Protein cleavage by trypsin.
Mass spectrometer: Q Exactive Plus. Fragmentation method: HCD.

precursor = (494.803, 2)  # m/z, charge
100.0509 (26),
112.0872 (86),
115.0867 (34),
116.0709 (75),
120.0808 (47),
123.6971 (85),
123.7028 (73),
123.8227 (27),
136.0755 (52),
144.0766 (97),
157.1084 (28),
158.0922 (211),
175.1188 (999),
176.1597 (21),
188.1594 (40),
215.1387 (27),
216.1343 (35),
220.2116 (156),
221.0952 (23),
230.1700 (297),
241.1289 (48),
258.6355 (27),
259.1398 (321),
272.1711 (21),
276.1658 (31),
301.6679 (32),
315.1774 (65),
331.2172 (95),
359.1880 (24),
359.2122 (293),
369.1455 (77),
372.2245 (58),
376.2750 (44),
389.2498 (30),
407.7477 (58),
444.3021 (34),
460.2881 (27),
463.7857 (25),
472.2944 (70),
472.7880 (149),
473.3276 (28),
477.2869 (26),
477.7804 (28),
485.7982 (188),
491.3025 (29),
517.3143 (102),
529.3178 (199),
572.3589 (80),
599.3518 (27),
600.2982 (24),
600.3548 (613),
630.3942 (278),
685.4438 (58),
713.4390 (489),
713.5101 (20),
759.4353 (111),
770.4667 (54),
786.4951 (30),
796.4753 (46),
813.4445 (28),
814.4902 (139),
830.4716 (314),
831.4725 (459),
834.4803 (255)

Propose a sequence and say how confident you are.
[+229.1629]-ELGALTR
Chance of being right: 99%

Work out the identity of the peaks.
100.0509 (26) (unassigned),
112.0872 (86) (imm R-NH3),
115.0867 (34) (unassigned),
116.0709 (75) (unassigned),
120.0808 (47) (unassigned),
123.6971 (85) (unassigned),
123.7028 (73) (unassigned),
123.8227 (27) (unassigned),
136.0755 (52) (unassigned),
144.0766 (97) (unassigned),
157.1084 (28) (y1-H2O),
158.0922 (211) (y1-NH3),
175.1188 (999) (y1),
176.1597 (21) (unassigned),
188.1594 (40) (unassigned),
215.1387 (27) (internal LT),
216.1343 (35) (unassigned),
220.2116 (156) (unassigned),
221.0952 (23) (unassigned),
230.1700 (297) (cleaved tag),
241.1289 (48) (unassigned),
258.6355 (27) (unassigned),
259.1398 (321) (y2-NH3),
272.1711 (21) (unassigned),
276.1658 (31) (y2),
301.6679 (32) (unassigned),
315.1774 (65) (unassigned),
331.2172 (95) (a1),
359.1880 (24) (unassigned),
359.2122 (293) (b1),
369.1455 (77) (unassigned),
372.2245 (58) (y3-NH3),
376.2750 (44) (unassigned),
389.2498 (30) (y3),
407.7477 (58) (unassigned),
444.3021 (34) (a2),
460.2881 (27) (y4),
463.7857 (25) (unassigned),
472.2944 (70) (b2),
472.7880 (149) (unassigned),
473.3276 (28) (unassigned),
477.2869 (26) (unassigned),
477.7804 (28) (unassigned),
485.7982 (188) (parent-H2O 2+),
491.3025 (29) (unassigned),
517.3143 (102) (y5),
529.3178 (199) (b3),
572.3589 (80) (a4),
599.3518 (27) (unassigned),
600.2982 (24) (unassigned),
600.3548 (613) (b4),
630.3942 (278) (y6),
685.4438 (58) (a5),
713.4390 (489) (b5),
713.5101 (20) (unassigned),
759.4353 (111) (unassigned),
770.4667 (54) (unassigned),
786.4951 (30) (a6),
796.4753 (46) (b6-H2O),
813.4445 (28) (unassigned),
814.4902 (139) (b6),
830.4716 (314) (unassigned),
831.4725 (459) (unassigned),
834.4803 (255) (unassigned)

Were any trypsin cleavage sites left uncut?
There are none.

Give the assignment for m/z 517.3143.
The peak at m/z 517.3143 is the ion y5, which here means the last 5 residues (GALTR), charge 1+.

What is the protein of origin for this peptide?
Insulinase family protein (E8L03_07705, A0ABX6NDZ7), residues 658 to 664 (not unique: other genes encoding it, 1).

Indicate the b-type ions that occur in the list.
b1, b2, b3, b4, b5 and b6.